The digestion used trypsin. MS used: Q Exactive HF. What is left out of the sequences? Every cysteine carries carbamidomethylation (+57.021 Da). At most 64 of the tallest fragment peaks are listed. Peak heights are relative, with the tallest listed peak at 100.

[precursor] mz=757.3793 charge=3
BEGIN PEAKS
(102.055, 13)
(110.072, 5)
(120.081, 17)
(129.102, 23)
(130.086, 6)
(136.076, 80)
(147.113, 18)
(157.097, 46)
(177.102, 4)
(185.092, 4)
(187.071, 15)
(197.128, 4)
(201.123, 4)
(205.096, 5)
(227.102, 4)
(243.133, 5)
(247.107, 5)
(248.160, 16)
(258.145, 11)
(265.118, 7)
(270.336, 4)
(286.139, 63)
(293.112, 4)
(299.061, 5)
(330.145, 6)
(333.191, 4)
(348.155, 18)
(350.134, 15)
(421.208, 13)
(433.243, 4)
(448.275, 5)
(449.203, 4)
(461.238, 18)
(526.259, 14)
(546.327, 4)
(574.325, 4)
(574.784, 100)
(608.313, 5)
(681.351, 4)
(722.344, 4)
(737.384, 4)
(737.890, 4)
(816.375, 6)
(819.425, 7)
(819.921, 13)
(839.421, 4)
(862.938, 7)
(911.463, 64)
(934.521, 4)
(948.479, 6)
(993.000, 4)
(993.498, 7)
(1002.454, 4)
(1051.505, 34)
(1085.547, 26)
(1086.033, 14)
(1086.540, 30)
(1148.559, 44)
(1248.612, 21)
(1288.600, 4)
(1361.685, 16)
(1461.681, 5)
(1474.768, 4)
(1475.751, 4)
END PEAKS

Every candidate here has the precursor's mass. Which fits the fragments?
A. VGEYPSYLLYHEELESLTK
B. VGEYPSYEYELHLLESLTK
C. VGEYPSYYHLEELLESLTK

Choice A, VGEYPSYLLYHEELESLTK.

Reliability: very strong
What each peak is:
y1 147.113
y2 248.160
y4 448.275
y8 948.479
y9 1085.547
y10 1248.612
y11 1361.685
y11^2+ 681.351
y12 1474.768
y12^2+ 737.890
y13^2+ 819.425
y14^2+ 862.938
y15^2+ 911.463
y16^2+ 993.000
y18^2+ 1086.033
b2 157.097
b3 286.139
b4 449.203
y1-17 130.086
a2 129.102
a3 258.145
a4 421.208
internal-PS 185.092
internal-GE 187.071
internal-SL 201.123
internal-EL 243.133
internal-EY-28 265.118
internal-EY 293.112
internal-YPS-18 330.145
internal-YPS 348.155
internal-GEY 350.134
internal-PSYL 461.238
internal-PSYLL 574.325
internal-PSYLLY 737.384
Imm-E 102.055
Imm-H 110.072
Imm-Y 136.076
y13^2+ M+1 819.921
y16^2+ M+1 993.498
y18^2+ M+1 1086.540